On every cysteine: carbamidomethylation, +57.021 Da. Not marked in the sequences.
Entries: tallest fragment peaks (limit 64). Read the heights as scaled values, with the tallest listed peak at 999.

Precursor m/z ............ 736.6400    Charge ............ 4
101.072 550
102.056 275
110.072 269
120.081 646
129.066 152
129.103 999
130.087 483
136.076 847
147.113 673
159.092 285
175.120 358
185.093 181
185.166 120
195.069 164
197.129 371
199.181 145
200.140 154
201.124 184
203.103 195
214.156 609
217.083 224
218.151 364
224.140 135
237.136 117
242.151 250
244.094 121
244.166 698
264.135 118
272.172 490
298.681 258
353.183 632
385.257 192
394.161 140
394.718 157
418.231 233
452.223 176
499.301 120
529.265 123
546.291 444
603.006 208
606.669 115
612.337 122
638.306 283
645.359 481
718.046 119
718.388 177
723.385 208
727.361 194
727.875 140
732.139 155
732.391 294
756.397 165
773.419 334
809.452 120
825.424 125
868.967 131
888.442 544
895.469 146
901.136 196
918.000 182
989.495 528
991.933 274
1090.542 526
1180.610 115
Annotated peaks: 101.072 a1 | 102.056 imm. E | 129.103 y1-H2O | 130.087 y1-NH3 | 147.113 y1 | 159.092 imm. W | 185.093 internal TT-H2O | 200.140 y2-H2O | 201.124 y2-NH3 | 203.103 internal TT | 214.156 a2 | 217.083 internal TD | 218.151 y2 | 224.140 b2-H2O | 242.151 b2 | 244.094 internal DQ | 353.183 b3-NH3 | 418.231 y4 | 529.265 y5-NH3 | 546.291 y5 | 645.359 y6 | 732.139 prec-NH3++++ | 732.391 prec-NH3++++ isotope | 756.397 y7-NH3 | 773.419 y7 | 825.424 y23+++ | 868.967 b16-NH3++ | 888.442 y8 | 901.136 y25+++ | 918.000 b17-H2O++ | 989.495 y9 | 1090.542 y10 | 1180.610 b10-NH3
Candidate: QIQVSWLREGKQVGSGVTTDQVQAEAK with an M+1 precursor
Reliability: moderate, 75%
Alternative assignments: QIQVSWLREGKQ[+0.9840]VGSGVTTDQVQAEAK [very low, 10%]
Either deamidation, or the instrument picked a heavier isotope.

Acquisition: Species of origin: Homo sapiens. Sample conditions: material: blood plasma; clinical group: obesity; extract: undepleted plasma digest. The sample was digested using trypsin. Fragmentation | HCD.